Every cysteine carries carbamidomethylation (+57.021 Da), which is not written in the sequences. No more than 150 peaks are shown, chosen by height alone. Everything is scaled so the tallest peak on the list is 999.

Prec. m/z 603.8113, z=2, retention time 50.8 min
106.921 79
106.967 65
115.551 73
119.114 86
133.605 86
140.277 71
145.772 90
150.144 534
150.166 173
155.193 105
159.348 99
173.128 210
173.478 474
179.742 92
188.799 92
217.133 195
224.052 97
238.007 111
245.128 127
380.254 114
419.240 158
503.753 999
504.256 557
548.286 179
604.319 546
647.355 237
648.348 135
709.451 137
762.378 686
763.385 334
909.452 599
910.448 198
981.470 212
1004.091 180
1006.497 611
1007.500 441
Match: SIPFDVEPFR [99%]
Modifications: none | Molecular formula: C57H83N13O16 | Calculated mass: 1205.6081 Da | Bond coverage: 6 of 9 | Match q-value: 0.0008 | Protein match: 3-isopropylmalate dehydratase (leu2, B6K3Q2) | Residues: 685-694 | Organism: Schizosaccharomyces japonicus
Annotation:
  173.128 a(2)
  217.133 PF-CO internal
  245.128 PF internal
  419.240 y(3)
  503.753 y(8)++
  504.256 y(8)++ M+1
  548.286 y(4)
  647.355 y(5)
  762.378 y(6)
  763.385 y(6) M+1
  909.452 y(7)
  910.448 y(7) M+1
  1006.497 y(8)
  1007.500 y(8) M+1

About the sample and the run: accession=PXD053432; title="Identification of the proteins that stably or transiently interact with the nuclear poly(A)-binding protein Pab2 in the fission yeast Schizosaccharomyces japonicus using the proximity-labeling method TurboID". Taxon: Schizosaccharomyces japonicus. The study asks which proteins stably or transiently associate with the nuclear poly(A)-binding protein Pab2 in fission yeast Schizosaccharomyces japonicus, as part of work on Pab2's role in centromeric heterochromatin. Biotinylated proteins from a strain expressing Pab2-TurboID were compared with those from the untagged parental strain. Sample conditions: material: vegetative cells; genotype: parental strain (untagged); treatment: no bait (parental control); extract: streptavidin enrichment of biotinylated proteins. The peptides come from proteins digested with trypsin. Data were collected with HCD fragmentation on Orbitrap Fusion.